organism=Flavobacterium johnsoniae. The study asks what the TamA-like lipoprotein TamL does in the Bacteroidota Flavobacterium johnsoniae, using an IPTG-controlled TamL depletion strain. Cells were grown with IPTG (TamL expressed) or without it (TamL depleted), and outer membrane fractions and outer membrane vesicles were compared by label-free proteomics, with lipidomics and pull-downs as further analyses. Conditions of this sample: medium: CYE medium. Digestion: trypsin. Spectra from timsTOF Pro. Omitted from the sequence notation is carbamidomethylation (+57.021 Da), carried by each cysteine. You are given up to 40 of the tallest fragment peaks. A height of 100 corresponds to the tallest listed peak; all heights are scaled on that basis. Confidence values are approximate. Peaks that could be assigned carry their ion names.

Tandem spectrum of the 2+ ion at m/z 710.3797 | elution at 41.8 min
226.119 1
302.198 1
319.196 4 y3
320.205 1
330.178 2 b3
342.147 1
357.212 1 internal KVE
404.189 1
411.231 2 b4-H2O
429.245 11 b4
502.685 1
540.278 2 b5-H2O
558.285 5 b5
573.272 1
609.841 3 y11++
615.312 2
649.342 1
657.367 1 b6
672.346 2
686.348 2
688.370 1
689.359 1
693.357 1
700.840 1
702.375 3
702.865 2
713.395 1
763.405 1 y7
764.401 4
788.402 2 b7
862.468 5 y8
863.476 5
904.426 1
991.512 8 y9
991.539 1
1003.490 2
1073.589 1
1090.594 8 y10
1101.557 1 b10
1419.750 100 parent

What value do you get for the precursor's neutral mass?
It is 1418.745 Da, since (m/z − 1.00728) × 2 gives that value.

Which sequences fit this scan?
SNKVEVMDVVTAK - very strong

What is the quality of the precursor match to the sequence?
m/z calculated: 710.3792. Resulting error: +0.7 ppm.